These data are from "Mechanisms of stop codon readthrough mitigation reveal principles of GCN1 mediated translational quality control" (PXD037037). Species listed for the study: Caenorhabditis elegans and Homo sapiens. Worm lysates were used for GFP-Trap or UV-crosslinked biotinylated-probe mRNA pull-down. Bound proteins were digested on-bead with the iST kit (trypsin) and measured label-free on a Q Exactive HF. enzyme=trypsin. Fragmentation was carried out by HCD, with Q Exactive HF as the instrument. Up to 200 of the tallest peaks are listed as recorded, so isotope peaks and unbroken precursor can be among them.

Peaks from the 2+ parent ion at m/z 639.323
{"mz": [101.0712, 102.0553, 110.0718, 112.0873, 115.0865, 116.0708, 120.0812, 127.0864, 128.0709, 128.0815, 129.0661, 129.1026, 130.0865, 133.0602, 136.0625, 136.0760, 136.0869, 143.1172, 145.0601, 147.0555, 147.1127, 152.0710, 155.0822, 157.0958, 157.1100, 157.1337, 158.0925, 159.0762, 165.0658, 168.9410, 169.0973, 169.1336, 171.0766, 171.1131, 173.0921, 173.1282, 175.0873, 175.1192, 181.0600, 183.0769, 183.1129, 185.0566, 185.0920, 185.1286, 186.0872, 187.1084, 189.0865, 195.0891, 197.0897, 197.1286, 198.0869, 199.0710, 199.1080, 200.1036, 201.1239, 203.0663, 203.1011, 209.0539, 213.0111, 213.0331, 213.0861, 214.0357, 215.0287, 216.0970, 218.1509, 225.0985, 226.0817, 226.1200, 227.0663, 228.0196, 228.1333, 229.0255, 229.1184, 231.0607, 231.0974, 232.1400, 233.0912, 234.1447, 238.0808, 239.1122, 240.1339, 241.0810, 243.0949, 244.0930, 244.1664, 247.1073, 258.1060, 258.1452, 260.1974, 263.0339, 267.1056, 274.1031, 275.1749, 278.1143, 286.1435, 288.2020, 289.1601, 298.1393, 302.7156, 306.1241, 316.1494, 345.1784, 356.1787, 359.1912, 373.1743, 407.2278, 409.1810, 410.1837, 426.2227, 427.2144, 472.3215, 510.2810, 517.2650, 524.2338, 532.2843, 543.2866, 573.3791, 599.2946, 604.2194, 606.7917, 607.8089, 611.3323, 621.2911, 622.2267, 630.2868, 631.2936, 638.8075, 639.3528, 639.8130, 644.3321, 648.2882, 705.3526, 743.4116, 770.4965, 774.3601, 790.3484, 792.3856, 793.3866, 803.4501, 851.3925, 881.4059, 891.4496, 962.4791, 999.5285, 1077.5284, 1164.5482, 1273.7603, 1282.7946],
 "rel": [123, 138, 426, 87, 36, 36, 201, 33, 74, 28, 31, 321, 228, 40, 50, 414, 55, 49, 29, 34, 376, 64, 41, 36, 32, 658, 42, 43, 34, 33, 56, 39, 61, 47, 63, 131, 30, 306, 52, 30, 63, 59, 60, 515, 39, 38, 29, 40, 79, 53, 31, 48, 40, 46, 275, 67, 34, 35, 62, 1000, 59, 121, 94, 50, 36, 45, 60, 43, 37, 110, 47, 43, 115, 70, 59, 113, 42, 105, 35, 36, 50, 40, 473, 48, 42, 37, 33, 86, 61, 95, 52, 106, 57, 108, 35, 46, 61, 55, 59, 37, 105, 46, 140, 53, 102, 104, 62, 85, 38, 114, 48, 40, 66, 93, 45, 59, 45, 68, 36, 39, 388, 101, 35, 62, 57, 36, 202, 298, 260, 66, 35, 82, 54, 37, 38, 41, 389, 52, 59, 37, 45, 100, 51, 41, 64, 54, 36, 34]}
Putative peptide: ISDAVSSTVENR
Reliability: 99%
Modifications: none | Chemical formula: C51H88N16O22 | Monoisotopic mass: 1276.6259 Da | Backbone bonds with an ion: 9 of 11 | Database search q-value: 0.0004 | Organism: Caenorhabditis elegans | Measured neutral mass: 1276.631 Da | Residues whose order the peaks leave open: S7-T8, V9-E10
Peak identities: imm(E) 102.0553, imm(R-NH3) 112.0873, y1-H2O 157.1100, y1-NH3 158.0925, a2 173.1282, y1 175.1192, b2-H2O 183.1129, b2 201.1239, y2 289.1601, b3-H2O 298.1393, b3 316.1494, y4 517.2650, y6 705.3526, y7-H2O 774.3601, y7 792.3856, y7 isotope 793.3866, y8 891.4496, y9 962.4791, y10 1077.5284, y11 1164.5482